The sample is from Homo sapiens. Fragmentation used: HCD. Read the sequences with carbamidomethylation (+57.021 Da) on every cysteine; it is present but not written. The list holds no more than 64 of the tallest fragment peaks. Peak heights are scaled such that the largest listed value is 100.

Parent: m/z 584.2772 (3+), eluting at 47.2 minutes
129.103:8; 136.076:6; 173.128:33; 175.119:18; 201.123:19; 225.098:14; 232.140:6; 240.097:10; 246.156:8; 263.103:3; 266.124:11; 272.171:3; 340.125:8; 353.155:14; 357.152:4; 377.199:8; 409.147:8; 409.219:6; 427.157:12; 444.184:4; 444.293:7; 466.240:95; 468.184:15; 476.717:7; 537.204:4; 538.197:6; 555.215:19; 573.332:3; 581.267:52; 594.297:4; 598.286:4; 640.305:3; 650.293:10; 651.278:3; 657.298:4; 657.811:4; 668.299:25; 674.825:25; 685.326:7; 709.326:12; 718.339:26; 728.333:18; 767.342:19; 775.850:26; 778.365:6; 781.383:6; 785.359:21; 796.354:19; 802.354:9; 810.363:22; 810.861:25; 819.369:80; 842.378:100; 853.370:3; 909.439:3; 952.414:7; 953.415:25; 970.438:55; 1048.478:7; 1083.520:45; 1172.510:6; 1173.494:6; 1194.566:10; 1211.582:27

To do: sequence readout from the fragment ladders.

Taking the precursor at m/z 584.2772 with its charge of 3+, we get a neutral mass of 1749.810 Da.

y series, C-terminal end first, starting from the mass of water plus a proton (19.018):
y1 175.119: +156.101 = R
y2 246.156: +71.037 = A
y3 409.219: +163.063 = Y
y4 466.240: +57.021 = G
y5 581.267: +115.027 = D
y6 728.333: +147.066 = F
y7 785.359: +57.026 = G
y8 842.378: +57.019 = G
y9 970.438: +128.060 = Q
y10 1083.520: +113.082 = L/I
y11 1211.582: +128.062 = Q
Intact peptide (MH+) less the final y ion: 539.24 = an open gap

b-ion series, N-terminus onward, starting at 1.007 (a proton):
b2 201.123: +200.116 = possibly L/I + S, or T + V
b(n) 668.299: +467.176 = an open gap
b(n) 781.383: +113.084 = L/I
b(n) 909.439: +128.056 = Q

Between the cleavages of b 201.123 and y 1211.582, by the precursor mass: 339.12 = an open gap

Combined: (200.116 Da)(339.12 Da)QLQGGFDGYAR. These steps give only the mass of each gap. Any L could be I.

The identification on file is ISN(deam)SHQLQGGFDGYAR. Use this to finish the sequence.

IS accounts for the 200.116 gap (calc. 200.116).
N(deam)SH accounts for the 339.12 gap (calc. 339.118).
Peptide mass: 1749.807 Da (calculated).

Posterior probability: 99%
Ions assigned: {"y1": 175.119, "y2": 246.156, "y3": 409.219, "y4": 466.240, "y5": 581.267, "y6": 728.333, "y7": 785.359, "y8": 842.378, "y9": 970.438, "y10": 1083.520, "y11": 1211.582, "y12(2+)": 674.825, "y13(2+)": 718.339, "y14(2+)": 775.850, "y15(2+)": 819.369, "b2": 201.123, "b6": 668.299, "b7": 781.383, "b8": 909.439, "y7-18": 767.342, "y9-17": 953.415, "y9-18(2+)": 476.717, "y15-18(2+)": 810.363, "y15-17(2+)": 810.861, "b6-18": 650.293, "b6-17": 651.278, "a2": 173.128, "a6": 640.305, "int(SH)": 225.098, "int(FD)": 263.103, "int(HQ)": 266.124, "int(N(deam)SH)": 340.125, "int(SHQ)": 353.155, "int(SN(deam)SH)": 427.157, "int(N(deam)SHQ)": 468.184, "immonium Y": 136.076}